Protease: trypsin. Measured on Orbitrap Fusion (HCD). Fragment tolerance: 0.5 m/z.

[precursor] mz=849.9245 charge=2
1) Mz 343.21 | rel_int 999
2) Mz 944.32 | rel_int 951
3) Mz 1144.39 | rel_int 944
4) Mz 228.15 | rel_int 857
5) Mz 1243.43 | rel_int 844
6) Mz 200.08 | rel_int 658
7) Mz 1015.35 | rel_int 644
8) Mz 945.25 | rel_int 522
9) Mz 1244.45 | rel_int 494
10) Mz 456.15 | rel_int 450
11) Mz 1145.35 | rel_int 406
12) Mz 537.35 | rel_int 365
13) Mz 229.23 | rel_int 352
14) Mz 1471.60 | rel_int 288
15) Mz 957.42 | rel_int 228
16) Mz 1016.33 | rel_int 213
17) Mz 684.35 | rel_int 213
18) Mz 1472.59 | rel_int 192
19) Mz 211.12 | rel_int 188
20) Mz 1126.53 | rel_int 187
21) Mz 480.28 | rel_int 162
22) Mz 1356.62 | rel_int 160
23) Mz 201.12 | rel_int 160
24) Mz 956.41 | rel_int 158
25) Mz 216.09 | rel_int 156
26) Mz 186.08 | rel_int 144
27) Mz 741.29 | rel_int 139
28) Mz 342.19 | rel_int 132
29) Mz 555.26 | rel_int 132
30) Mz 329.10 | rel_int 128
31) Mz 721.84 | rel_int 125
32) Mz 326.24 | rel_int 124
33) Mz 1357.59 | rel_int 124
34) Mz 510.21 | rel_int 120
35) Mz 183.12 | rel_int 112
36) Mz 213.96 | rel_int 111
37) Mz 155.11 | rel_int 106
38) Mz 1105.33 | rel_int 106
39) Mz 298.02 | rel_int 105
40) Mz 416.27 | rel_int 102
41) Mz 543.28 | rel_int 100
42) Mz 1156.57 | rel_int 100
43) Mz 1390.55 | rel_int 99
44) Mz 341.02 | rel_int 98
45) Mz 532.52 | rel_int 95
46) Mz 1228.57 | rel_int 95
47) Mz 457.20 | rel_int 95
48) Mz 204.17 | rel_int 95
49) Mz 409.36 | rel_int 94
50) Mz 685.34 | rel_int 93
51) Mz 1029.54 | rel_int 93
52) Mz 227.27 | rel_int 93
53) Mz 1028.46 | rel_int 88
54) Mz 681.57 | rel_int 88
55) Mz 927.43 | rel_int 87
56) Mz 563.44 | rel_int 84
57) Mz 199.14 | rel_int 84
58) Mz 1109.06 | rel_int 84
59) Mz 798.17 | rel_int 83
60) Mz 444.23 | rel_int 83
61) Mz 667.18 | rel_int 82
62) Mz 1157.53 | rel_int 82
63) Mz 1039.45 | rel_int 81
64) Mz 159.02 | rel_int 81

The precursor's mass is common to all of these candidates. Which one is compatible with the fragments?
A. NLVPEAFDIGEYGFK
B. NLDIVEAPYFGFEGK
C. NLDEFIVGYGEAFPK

It's B: NLDIVEAPYFGFEGK.

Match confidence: 99%
Explained peaks:
y2	204.17
y4	480.28
y5	537.35
y8	944.32
y9	1015.35
y10	1144.39
y11	1243.43
y12	1356.62
y13	1471.60
b2	228.15
b3	343.21
b4	456.15
b5	555.26
y2-18	186.08
y8-17	927.43
y10-18	1126.53
b2-17	211.12
b3-17	326.24
a2	200.08
b6-17 or y6-17	667.18
y6 or b6	684.35
b4+i	457.20
y8+i	945.25
y9+i	1016.33
y10+i	1145.35
y11+i	1244.45
y12+i	1357.59
y13+i	1472.59